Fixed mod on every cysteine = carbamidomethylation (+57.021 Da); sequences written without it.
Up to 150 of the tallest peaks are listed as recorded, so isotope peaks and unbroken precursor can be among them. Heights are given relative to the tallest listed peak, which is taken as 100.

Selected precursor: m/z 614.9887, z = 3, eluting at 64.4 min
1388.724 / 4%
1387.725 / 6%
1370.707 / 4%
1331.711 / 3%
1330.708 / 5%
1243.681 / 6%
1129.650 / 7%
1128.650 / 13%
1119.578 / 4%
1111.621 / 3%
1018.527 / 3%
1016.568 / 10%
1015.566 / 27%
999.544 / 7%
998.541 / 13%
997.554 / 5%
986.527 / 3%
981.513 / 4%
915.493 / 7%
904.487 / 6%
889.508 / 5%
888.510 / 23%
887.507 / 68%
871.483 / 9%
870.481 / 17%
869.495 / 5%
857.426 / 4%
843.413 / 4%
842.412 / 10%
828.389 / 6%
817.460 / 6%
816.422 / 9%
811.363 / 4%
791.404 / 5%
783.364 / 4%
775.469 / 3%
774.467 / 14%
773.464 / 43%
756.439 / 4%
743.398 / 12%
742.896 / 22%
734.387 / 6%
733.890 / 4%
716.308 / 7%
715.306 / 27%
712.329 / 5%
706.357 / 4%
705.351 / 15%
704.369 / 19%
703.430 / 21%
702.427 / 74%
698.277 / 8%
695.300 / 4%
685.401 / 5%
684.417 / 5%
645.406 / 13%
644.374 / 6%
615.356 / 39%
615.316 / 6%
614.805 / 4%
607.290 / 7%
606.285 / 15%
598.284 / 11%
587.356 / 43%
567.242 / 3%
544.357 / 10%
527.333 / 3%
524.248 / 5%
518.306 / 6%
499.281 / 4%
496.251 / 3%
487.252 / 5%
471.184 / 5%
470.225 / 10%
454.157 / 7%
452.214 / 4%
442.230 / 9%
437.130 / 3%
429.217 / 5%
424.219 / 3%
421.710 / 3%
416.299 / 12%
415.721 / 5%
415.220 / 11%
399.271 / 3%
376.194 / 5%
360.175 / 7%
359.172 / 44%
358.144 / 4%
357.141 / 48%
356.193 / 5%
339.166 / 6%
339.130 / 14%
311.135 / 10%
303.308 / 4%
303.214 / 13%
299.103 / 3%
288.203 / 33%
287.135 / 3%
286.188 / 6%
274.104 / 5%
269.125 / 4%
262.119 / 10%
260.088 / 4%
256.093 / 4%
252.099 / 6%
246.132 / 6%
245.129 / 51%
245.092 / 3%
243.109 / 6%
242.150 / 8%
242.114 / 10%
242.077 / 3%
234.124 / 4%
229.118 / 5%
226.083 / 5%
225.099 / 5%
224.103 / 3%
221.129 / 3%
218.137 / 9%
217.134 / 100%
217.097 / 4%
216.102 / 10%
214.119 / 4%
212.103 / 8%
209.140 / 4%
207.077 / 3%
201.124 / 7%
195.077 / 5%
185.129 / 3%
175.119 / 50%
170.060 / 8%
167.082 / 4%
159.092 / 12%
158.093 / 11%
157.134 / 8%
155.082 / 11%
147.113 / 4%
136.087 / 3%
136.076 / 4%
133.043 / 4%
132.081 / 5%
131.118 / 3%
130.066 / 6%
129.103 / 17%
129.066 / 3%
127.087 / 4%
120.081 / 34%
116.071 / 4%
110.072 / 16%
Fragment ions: y1 = 175.119 | y2 = 303.214 | y3 = 416.299 | y4 = 544.357 | y5 = 645.406 | y6 = 702.427 | y7 = 773.464 | y8 = 887.507 | y9 = 1015.566 | y10 = 1128.650 | y11 = 1243.681 | y12 = 1330.708 | y13 = 1387.725 | y14++ = 742.896 | b2 = 245.129 | b3 = 359.172 | b7 = 715.306 | b8 = 828.389 | y1-NH3 = 158.093 | y2-NH3 = 286.188 | y3-NH3 = 399.271 | y4-NH3 = 527.333 | y6-H2O = 684.417 | y6-NH3 = 685.401 | y7-NH3 = 756.439 | y8-H2O = 869.495 | y8-NH3 = 870.481 | y9-H2O = 997.554 | y9-NH3 = 998.541 | y9-H2O++ = 499.281 | y10-NH3 = 1111.621 | y13-NH3 = 1370.707 | y14-H2O++ = 733.890 | y14-NH3++ = 734.387 | y15-NH3++ = 791.404 | b7-NH3 = 698.277 | b8-NH3 = 811.363 | a2 = 217.134 | int(PG-CO) = 127.087 | int(AG) = 129.066 | int(PG) = 155.082 | int(DL-CO) = 201.124 | int(NP) = 212.103 | int(PGS-H2O) = 224.103 | int(DL) = 229.118 | int(FN-CO) = 234.124 | int(GSD-H2O) = 242.077 | int(PGS) = 242.114 | int(LQ) = 242.150 | int(QN) = 243.109 | int(GSD) = 260.088 | int(FN) = 262.119 | int(NPG) = 269.125 | int(GTQ) = 287.135 | int(LQN) = 356.193 | int(PGSD) = 357.141 | int(PGSDL) = 470.225 | int(PGSDLQ) = 598.284 | imm F = 120.081 | a2 isotope = 218.137 | b2 isotope = 246.132 | int(PGSD) isotope = 358.144 | b3 isotope = 360.175 | y6 isotope = 703.430 | b7 isotope = 716.308 | y14++ isotope = 743.398 | y7 isotope = 774.467 | y7 2nd isotope = 775.469 | y8-NH3 isotope = 871.483 | y8 isotope = 888.510 | y8 2nd isotope = 889.508 | y9-NH3 isotope = 999.544 | y9 isotope = 1016.568 | y10 isotope = 1129.650 | y12 isotope = 1331.711 | y13 isotope = 1388.724
Proposed peptides:
  PFNPGSDLQNAGTQLKR, probability 90%
Molecular formula: C79H127N25O26 | Monoisotopic mass: 1841.9384 Da | Error: +3.2 ppm | Bonds covered: 15 of 16 | Order not shown by the fragments: P1-F2

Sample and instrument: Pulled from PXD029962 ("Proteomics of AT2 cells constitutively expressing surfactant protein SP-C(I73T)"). The analysed material came from Mus musculus. Sample details: strain: C57BL/6J; material: isolated lung alveolar type 2 cells; genotype: Sftpc I73T knock-in (I73T/CreERT). enzyme=trypsin. Instrument = Q Exactive HF; fragmentation = HCD.